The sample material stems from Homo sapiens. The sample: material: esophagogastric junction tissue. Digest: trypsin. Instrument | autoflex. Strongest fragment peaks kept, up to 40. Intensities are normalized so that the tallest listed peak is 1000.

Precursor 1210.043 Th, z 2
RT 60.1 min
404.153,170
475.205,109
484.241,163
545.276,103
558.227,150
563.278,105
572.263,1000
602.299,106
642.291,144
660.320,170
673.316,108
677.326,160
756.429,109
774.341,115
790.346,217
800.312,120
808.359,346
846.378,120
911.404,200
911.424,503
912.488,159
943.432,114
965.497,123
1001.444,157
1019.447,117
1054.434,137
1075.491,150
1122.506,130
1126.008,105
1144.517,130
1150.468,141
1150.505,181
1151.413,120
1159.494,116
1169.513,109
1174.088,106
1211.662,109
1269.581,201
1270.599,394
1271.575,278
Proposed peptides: {"LYQSAGGMPGGMPGGFPGGGAPPSGGAS": "90%"}
Modifications: none
Monoisotopic mass: 2418.0733 Da
Explained intensity: 47%
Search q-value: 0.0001
Precursor neutral mass: 2418.071 Da
Termini: one end was not made by the enzyme
Fragment annotation: 572.26 y7 | 911.42 y12 | 808.36 b8 | 790.35 b8-H2O | 1269.58 y16 | 1150.51 b12 | 677.33 b7 | 1001.44 b11-H2O | 1122.51 a12 | 1019.45 b11 | 475.21 y6 | 602.30 b6-H2O | 563.28 b5 | 545.28 b5-H2O